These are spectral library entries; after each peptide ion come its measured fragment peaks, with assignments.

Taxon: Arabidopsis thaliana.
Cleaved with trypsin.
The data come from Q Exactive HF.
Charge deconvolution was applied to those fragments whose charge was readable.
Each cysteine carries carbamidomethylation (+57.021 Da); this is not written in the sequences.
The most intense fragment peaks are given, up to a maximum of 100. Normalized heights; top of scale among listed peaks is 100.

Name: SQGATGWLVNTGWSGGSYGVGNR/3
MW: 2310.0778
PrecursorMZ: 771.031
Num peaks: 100
159.092 48 immonium W
166.087 3
169.134 3
171.113 3
173.128 4
175.119 7 y_1
181.060 6
187.108 4
187.144 3
188.103 3 a_2
197.129 5
198.086 4 b_2-H2O
199.072 3 b_2-NH3
199.180 5
215.139 5
216.097 27 b_2
233.129 3
244.109 6 internal GW
258.108 4
273.119 16 b_3
310.212 17
328.223 5
344.156 5 b_4
345.155 6 internal TGW
346.183 22 y_3
357.190 3 internal GWL
371.190 4
386.167 3
394.208 5
427.194 3 b_5-H2O
445.249 6 y_4
454.302 5
458.241 3 internal TGWL
459.199 3 internal NTGW
473.215 4
502.275 34 y_5
529.296 4
552.277 5
558.286 3
568.284 3
586.292 5
596.358 6
623.314 4
638.836 6
645.318 3
653.329 5
660.307 3 a_7
665.338 26 y_6
670.295 10 b_7-H2O
685.366 5
688.300 9 b_7
697.321 5 y_14-H2O(2+)
705.349 8
713.342 3
737.400 4
752.365 17 y_7
773.383 3
783.377 6 b_8-H2O
784.366 4 b_8-NH3
801.385 16 b_8
809.390 31 y_8
828.461 24
846.448 7
848.408 6 y_9-H2O
852.423 3
853.422 4
854.957 5
866.411 81 y_9
882.448 5 b_9-H2O
883.430 3 b_9-NH3
900.461 12 b_9
935.432 8 y_10-H2O
941.550 8
947.484 3
953.443 100 y_10
962.488 5
985.419 3
986.413 4
996.476 6 b_10-H2O
1012.455 7
1057.452 12
1100.487 35
1139.523 23 y_11
1139.533 3
1154.566 5 b_12-H2O
1155.551 7 b_12-NH3
1157.627 5
1170.538 4
1172.559 7 b_12
1196.546 16 y_12
1213.574 11
1277.648 4
1294.666 5
1297.598 10 y_13
1305.679 6
1326.670 4
1393.619 7 y_14-H2O
1411.638 7 y_14
1493.677 3 y_15-NH3
1522.705 7
Estimated confidence: confident, 99%

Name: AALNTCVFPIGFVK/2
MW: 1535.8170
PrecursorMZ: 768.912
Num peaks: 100
110.072 11
115.087 8 a_2
120.081 31 immonium F
129.102 31 y_1-H2O
130.065 8
130.086 10 y_1-NH3
133.043 7 immonium C(cam)
136.076 26
143.082 21 b_2
147.113 23 y_1
159.091 27
169.097 8
169.133 5
171.113 8 internal IG
173.128 12
175.120 9
183.113 6
183.149 8 internal PI-CO
185.129 6 internal AL
185.165 15
186.124 5
187.144 6
188.103 5 internal NT-CO
197.092 8
197.128 6
199.108 10
199.180 18
200.139 12 internal LN-CO
201.123 8
211.144 16 internal PI
212.103 7
213.160 7
214.119 42
215.139 5
216.098 14 internal NT
227.102 7
227.175 11
228.134 37 internal LN
233.165 7
244.165 6
246.181 15 y_2
256.165 21 b_3
268.165 10 internal PIG
270.144 7
282.177 14
299.171 8 internal ALN
308.124 10
311.170 7 internal LNT-H2O
325.188 7
327.203 6
329.181 8 internal LNT
343.162 8
370.208 11 b_4
376.128 5 internal NTC
393.249 6 y_3
394.207 13
415.237 9 internal FPIG
442.231 10
450.271 33 y_4
452.249 13
454.301 15
471.259 9 b_5
480.247 7
514.304 7 internal PIGFV
632.333 15 y_11-H2O(2+)
633.323 6
660.408 100 y_6
667.295 8
688.880 6 y_12-H2O(2+)
689.369 9 y_12-NH3(2+)
709.298 5
714.336 10
751.339 16
774.445 5
807.478 77 y_7
820.406 5
822.382 6
860.403 5 b_8-NH3
870.435 9
878.426 5
906.551 38 y_8
977.484 6
980.475 6
1066.576 55 y_9
1096.531 76
1114.619 5
1115.634 8
1149.598 8
1167.623 47 y_10
1211.559 12
1213.539 9
1263.669 6
1264.647 11 y_11-NH3
1275.673 8
1281.666 31 y_11
1324.647 6
1333.660 6
1517.813 18
1535.821 58
1968.054 6
Estimated confidence: confident, 99%